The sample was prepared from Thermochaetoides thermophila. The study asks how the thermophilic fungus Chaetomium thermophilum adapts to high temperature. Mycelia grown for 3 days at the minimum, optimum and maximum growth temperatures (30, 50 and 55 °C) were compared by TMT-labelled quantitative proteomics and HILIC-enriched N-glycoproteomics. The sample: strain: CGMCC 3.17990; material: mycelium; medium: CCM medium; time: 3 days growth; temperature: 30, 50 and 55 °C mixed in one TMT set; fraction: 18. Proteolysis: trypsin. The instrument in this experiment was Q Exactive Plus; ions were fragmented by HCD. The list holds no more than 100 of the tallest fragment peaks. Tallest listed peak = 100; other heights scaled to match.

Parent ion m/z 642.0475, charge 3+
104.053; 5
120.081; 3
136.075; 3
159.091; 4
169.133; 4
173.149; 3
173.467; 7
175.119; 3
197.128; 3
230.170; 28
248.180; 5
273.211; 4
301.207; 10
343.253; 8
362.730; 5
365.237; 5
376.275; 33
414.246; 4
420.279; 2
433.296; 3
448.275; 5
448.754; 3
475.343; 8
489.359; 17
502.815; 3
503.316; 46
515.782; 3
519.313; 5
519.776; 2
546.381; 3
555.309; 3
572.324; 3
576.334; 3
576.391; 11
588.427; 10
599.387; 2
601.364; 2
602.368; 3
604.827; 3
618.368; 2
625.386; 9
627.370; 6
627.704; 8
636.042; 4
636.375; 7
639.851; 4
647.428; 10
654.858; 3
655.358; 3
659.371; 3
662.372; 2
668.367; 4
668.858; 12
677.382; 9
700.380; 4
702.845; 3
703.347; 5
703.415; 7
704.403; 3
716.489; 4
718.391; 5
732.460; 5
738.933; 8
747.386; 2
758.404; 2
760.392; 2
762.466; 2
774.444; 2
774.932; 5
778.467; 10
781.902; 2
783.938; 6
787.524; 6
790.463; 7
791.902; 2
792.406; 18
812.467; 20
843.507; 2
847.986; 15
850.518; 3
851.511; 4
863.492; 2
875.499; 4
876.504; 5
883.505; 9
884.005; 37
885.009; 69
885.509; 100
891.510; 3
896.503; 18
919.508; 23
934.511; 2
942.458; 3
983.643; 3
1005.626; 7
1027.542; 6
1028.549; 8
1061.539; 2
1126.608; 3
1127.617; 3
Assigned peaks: no ion series assigned
First choice: unidentified